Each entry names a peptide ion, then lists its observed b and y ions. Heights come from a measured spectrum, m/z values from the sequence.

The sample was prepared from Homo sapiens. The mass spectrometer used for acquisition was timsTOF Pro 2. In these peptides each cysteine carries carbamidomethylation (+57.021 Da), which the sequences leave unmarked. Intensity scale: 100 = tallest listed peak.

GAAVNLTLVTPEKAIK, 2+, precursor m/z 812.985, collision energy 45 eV
> 200.103 (48) = b3
> 299.171 (100) = b4
> 413.214 (40) = b5
> 526.298 (21) = b6
> 588.372 (34) = y5
> 627.346 (47) = b7
> 685.424 (38) = y6
> 740.430 (34) = b8
> 786.472 (91) = y7
> 839.499 (42) = b9
> 885.540 (35) = y8
> 998.624 (68) = y9
> 1099.672 (46) = y10
> 1212.756 (29) = y11
> 1326.799 (23) = y12
> 1365.774 (70) = b14
> 1478.858 (44) = b15

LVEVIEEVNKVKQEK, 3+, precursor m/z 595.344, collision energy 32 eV
> 316.192 (5) = y5^2+
> 342.202 (24) = b3
> 404.214 (50) = y3
> 441.271 (38) = b4
> 486.795 (61) = y8^2+
> 532.309 (39) = y4
> 615.838 (53) = y10^2+
> 631.377 (39) = y5
> 672.380 (39) = y11^2+
> 721.914 (40) = y12^2+
> 759.472 (44) = y6
> 786.436 (100) = y13^2+
> 812.440 (12) = b7
> 835.970 (35) = y14^2+
> 873.515 (45) = y7
> 911.508 (42) = b8
> 972.584 (24) = y8
> 1101.626 (23) = y9
> 1230.669 (30) = y10
> 1343.753 (27) = y11

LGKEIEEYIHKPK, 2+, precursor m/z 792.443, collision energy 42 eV
> 244.166 (84) = y2
> 509.319 (100) = y4
> 541.334 (51) = b5
> 785.467 (53) = y6
> 914.509 (80) = y7
> 1043.552 (62) = y8
> 1075.567 (60) = b9
> 1212.626 (60) = b10
> 1340.721 (69) = b11

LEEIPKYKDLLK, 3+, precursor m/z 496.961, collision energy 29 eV
> 243.134 (46) = b2
> 372.177 (100) = b3
> 454.284 (32) = y7^2+
> 485.261 (31) = b4
> 488.308 (32) = y4
> 502.811 (99) = y8^2+
> 558.800 (27) = b9^2+
> 559.353 (34) = y9^2+
> 582.313 (47) = b5
> 615.342 (63) = b10^2+
> 616.403 (36) = y5
> 623.874 (83) = y10^2+
> 688.395 (90) = y11^2+
> 779.466 (46) = y6
> 873.472 (36) = b7
> 907.561 (47) = y7
> 1004.614 (62) = y8
> 1116.594 (25) = b9
> 1229.678 (6) = b10
> 1246.741 (20) = y10

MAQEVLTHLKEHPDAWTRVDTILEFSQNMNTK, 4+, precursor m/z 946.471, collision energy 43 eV
> 559.254 (64) = b5
> 607.287 (25) = y5
> 709.366 (71) = b12^2+
> 735.345 (56) = y6
> 773.386 (41) = b7
> 822.377 (55) = y7
> 910.445 (42) = b8
> 969.446 (79) = y8
> 1098.488 (47) = y9
> 1122.073 (66) = b19^2+
> 1183.576 (100) = y20^2+
> 1324.657 (34) = y11

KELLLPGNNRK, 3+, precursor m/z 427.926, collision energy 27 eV
> 258.145 (16) = b2
> 294.664 (7) = y5^2+
> 303.214 (11) = y2
> 343.191 (20) = y6^2+
> 371.229 (24) = b3
> 399.733 (19) = y7^2+
> 417.257 (14) = y3
> 456.275 (17) = y8^2+
> 484.313 (20) = b4
> 512.817 (24) = y9^2+
> 531.300 (12) = y4
> 568.333 (12) = b10^2+
> 577.338 (13) = y10^2+
> 588.321 (52) = y5
> 597.397 (15) = b5
> 685.374 (100) = y6
> 798.458 (13) = y7
> 911.542 (9) = y8

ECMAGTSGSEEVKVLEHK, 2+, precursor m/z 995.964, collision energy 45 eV
> 290.081 (98) = b2
> 413.214 (67) = y3
> 753.462 (95) = y6
> 881.313 (100) = b9
> 1254.669 (47) = y11

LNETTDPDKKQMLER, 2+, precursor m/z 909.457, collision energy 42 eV
> 357.177 (100) = b3
> 559.272 (73) = b5
> 804.440 (33) = y6
> 886.379 (62) = b8
> 932.535 (53) = y7
> 1144.614 (34) = y9

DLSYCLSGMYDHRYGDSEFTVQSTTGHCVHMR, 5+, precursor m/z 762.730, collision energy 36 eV
> 316.150 (41) = b3
> 443.218 (43) = y3
> 479.214 (56) = b4
> 499.226 (56) = y8^2+
> 549.750 (100) = y9^2+
> 593.266 (66) = y10^2+
> 639.244 (41) = b5
> 657.296 (73) = y11^2+
> 702.317 (58) = y5
> 706.830 (58) = y12^2+
> 752.328 (37) = b6
> 757.354 (51) = y13^2+
> 896.382 (94) = b8
> 896.398 (28) = y7
> 967.396 (92) = b16^2+
> 997.445 (20) = y8
> 1148.967 (76) = b19^2+
> 1185.525 (35) = y10
> 1190.486 (39) = b10
> 1249.025 (81) = b21^2+
> 1313.584 (39) = y11

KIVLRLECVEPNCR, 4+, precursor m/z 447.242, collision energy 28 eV
> 335.150 (58) = y2
> 362.266 (41) = b6^2+
> 426.787 (52) = b7^2+
> 449.193 (58) = y3
> 454.339 (19) = b4
> 506.802 (56) = b8^2+
> 546.245 (100) = y4
> 556.336 (44) = b9^2+
> 620.858 (27) = b10^2+
> 669.384 (36) = b11^2+
> 675.288 (29) = y5
> 723.524 (38) = b6
> 806.421 (20) = b13^2+
> 852.567 (19) = b7
> 1012.597 (23) = b8
> 1111.666 (22) = b9

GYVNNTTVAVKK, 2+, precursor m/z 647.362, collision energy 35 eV
> 445.313 (57) = y4
> 548.246 (71) = b5
> 645.429 (80) = y6
> 746.477 (100) = y7
> 860.520 (88) = y8
> 974.563 (59) = y9
> 1073.631 (59) = y10

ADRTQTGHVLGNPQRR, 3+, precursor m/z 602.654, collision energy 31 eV
> 278.669 (100) = y4^2+
> 434.207 (82) = b8^2+
> 670.374 (44) = y5
> 727.396 (33) = y6
> 730.348 (98) = b7
> 816.422 (53) = b15^2+
> 867.407 (51) = b8
> 939.548 (96) = y8
> 1250.624 (19) = b12

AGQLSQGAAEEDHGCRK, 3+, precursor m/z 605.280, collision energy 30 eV
> 257.124 (100) = b3
> 615.270 (66) = y11^2+
> 657.325 (55) = y5
> 722.815 (89) = y13^2+
> 779.357 (48) = y14^2+
> 901.394 (58) = y7